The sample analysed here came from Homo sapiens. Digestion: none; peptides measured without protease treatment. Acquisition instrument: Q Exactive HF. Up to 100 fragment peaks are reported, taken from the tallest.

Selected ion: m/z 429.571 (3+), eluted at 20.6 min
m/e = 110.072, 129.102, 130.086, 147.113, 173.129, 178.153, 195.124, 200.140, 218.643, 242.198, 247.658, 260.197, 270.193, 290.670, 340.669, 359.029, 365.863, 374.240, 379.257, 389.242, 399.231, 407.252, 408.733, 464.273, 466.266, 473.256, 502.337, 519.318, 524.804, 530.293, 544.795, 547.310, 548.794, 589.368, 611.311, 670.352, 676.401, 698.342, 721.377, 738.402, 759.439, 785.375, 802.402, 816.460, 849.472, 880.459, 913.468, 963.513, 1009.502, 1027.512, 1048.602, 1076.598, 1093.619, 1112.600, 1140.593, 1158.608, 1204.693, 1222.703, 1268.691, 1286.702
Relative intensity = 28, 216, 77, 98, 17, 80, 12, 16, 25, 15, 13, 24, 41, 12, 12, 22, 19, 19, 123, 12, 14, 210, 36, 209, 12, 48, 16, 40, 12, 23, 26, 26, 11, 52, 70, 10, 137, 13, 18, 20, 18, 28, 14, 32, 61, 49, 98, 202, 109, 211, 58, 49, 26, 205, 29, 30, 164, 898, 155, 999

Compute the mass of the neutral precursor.
1285.691 Da, calculated as (m/z − 1.00728) × 3.

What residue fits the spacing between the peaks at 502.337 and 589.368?
The interval measures 87.031 and matches serine (S), residue mass 87.032.

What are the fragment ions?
{"147.11": "y1 +K", "260.20": "y2 +I", "374.24": "y3 +N", "502.34": "y4 +K", "589.37": "y5 +S", "676.40": "y6 +S", "880.46": "y8 +GM[+15.9949]", "270.19": "b2 +RL", "407.25": "b3 +H", "464.27": "b4 +G", "611.31": "b5 +M[+15.9949]", "698.34": "b6 +S", "785.38": "b7 +S", "913.47": "b8 +K", "1027.51": "b9 +N", "1140.59": "b10 +I", "129.10": "y1-H2O", "130.09": "y1-NH3", "759.44": "y7-CH4SO", "816.46": "y8-CH4SO", "1112.60": "y10-H2O", "389.24": "b3-H2O", "195.12": "b3-H2O^2", "547.31": "b5-CH4SO", "340.67": "b6-H2O^2", "721.38": "b7-CH4SO", "849.47": "b8-CH4SO", "963.51": "b9-CH4SO", "1009.50": "b9-H2O", "1076.60": "b10-CH4SO", "242.20": "a2", "379.26": "a3", "1286.70": "parent", "110.07": "imm. H"}

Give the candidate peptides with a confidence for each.
RLHGM[+15.9949]SSKNIK
Confidence: very strong, 99%